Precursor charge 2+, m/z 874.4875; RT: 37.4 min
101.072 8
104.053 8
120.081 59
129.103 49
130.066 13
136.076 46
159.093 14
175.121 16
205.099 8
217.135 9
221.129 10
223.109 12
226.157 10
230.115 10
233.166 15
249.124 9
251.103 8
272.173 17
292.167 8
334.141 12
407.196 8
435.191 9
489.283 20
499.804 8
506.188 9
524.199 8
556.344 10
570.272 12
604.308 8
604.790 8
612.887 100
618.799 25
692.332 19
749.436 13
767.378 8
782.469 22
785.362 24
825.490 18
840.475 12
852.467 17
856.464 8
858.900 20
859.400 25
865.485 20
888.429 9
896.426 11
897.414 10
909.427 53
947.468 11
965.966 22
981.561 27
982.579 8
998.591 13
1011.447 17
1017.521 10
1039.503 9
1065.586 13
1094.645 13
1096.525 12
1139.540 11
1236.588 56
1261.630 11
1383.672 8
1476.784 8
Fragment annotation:
175.121: y1 +R
272.173: y2 +P
998.591: y9
499.804: y9++
556.344: y10++ +L
612.887: y11++ +I
749.436: y14++ +TGD
251.103: b2 +SY
524.199: b5 +TGD
1476.784: b14
825.490: y7-NH3
981.561: y9-NH3
1094.645: y10-NH3
334.141: b3-H2O
506.188: b5-H2O
223.109: a2
865.485: prec-H2O++
104.053: immonium M
136.076: immonium Y
Sequences that fit:
1) SYTGDILGVAMLRVPR | 0.90
Modifications: none
Molecular formula: C77H130N22O22S
Share of listed intensity explained: 33%
Cleavages seen: 6 of 15
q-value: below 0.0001
Protein: Methyl-accepting chemotaxis protein (DVU_1884, Q72AV6)
Location: 194-209
Observed mass: 1746.960 Da
Apparently also in the isolation window: YKDWTQYGGTTNFITFGEFPKDEYDLNSR [z=4] - b2 292.167, b3 407.196, y4 489.283, y5 604.308, y8 1011.447, y9 1139.540, y10 1236.588

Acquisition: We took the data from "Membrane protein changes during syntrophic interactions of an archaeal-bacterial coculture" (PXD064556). Species listed for the study: Nitratidesulfovibrio vulgaris str. Hildenborough and Methanococcus maripaludis S2. Sample conditions: material: whole cells; medium: CCMA medium, anaerobic, 37 °C; time: stationary phase. enzyme=trypsin. Instrument used: Orbitrap Exploris 480. Fragmentation used: HCD.